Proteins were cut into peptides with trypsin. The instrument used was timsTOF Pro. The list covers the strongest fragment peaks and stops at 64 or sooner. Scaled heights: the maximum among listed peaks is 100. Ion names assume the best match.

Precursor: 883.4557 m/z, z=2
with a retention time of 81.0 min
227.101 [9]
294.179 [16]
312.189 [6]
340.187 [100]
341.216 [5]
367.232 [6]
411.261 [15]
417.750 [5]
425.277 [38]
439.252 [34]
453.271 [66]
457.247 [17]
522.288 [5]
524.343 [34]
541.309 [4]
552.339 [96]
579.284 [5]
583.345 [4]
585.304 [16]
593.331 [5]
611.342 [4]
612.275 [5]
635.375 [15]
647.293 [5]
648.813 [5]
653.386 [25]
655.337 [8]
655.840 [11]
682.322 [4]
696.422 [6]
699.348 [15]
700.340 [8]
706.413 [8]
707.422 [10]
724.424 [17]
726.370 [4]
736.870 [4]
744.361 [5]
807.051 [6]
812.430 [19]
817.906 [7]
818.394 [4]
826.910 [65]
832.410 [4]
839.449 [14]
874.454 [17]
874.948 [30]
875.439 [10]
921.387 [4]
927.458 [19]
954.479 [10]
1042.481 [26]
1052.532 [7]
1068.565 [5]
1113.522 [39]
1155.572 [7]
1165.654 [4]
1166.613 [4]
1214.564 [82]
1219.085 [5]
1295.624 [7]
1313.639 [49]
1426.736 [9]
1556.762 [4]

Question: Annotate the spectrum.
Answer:
- 294.179: y2 +FK
- 457.247: y3 +Y
- 585.304: y4 +Q
- 699.348: y5 +N
- 812.430: y6 +L
- 927.458: y7 +D
- 1042.481: y8 +D
- 1113.522: y9 +A
- 1214.564: y10 +T
- 1313.639: y11 +V
- 1426.736: y12 +I
- 826.910: y14^2 +PE
- 340.187: b3 +LPE
- 453.271: b4 +I
- 552.339: b5 +V
- 653.386: b6 +T
- 724.424: b7 +A
- 839.449: b8 +D
- 954.479: b9 +D
- 682.322: y5-17
- 1295.624: y11-18
- 648.813: y11-17^2
- 817.906: y14-18^2
- 818.394: y14-17^2
- 635.375: b6-18
- 706.413: b7-18
- 312.189: a3
- 425.277: a4
- 524.343: a5
- 874.454: precursor-18^2
- 874.948: precursor-17^2
- 227.101: internal-PE
- 439.252: internal-PEIV
- 611.342: internal-PEIVTA

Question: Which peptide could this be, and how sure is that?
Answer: LPEIVTADDLNQYFK
Conf.: high, 99%

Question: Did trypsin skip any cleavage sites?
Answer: No missed cleavages.

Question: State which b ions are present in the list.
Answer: b3, b4, b5, b6, b7, b8 and b9.